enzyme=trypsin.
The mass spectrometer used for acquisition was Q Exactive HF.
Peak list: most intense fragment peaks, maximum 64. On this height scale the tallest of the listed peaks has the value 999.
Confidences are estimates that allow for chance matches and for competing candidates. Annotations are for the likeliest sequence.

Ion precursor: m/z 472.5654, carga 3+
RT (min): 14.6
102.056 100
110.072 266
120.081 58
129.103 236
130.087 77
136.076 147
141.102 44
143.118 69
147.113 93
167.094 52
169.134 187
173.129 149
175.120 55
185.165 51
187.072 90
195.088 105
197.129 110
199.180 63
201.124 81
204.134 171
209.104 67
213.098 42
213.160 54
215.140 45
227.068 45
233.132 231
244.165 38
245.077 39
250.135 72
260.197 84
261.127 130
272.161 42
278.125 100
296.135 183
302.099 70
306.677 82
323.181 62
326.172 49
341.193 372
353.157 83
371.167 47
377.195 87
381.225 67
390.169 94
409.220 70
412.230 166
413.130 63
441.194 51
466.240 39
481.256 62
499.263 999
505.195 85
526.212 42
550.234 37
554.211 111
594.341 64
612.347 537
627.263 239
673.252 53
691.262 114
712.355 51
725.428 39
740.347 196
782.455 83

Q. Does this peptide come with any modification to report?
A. Yes, list oxidation on M1.

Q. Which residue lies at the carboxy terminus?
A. K, that is, lysine.

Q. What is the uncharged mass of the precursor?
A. By the relation M = (m/z − 1.00728) × 3, M is 1414.674 Da.

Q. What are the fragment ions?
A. [(147.113, "y1 +K"), (204.134, "y2 +G"), (341.193, "y3 +H"), (412.230, "y4 +A"), (499.263, "y5 +S"), (250.135, "y5^2+"), (612.347, "y6 +I"), (306.677, "y6^2+"), (725.428, "y7 +L"), (782.455, "y8 +G"), (261.127, "b2 +M[Oxidation]L"), (390.169, "b3 +E"), (505.195, "b4 +D"), (691.262, "b6 +EG"), (129.103, "y1-H2O"), (130.087, "y1-NH3"), (323.181, "y3-H2O"), (481.256, "y5-H2O"), (594.341, "y6-H2O"), (197.129, "b2-CH4SO"), (326.172, "b3-CH4SO"), (627.263, "b6-CH4SO"), (673.252, "b6-H2O"), (740.347, "b7-CH4SO"), (233.132, "a2"), (167.094, "HG-CO internal"), (173.129, "IS-CO internal"), (187.072, "EG internal"), (195.088, "HG internal"), (201.124, "IS internal"), (209.104, "AH internal"), (227.068, "ED-H2O internal"), (245.077, "ED internal"), (272.161, "ISA internal"), (278.125, "SAH-H2O internal"), (296.135, "SAH internal"), (302.099, "DEG internal"), (353.157, "SAHG internal"), (409.220, "ISAH internal"), (102.056, "imm(E)"), (110.072, "imm(H)")]

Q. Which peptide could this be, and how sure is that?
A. M[Oxidation]LEDEGLISAHGK
P(correct): 99%

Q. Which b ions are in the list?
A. b2, b3, b4 and b6.

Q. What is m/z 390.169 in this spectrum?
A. m/z 390.169 is assigned as b3, that is, the first 3 residues (MLE), charge 1+.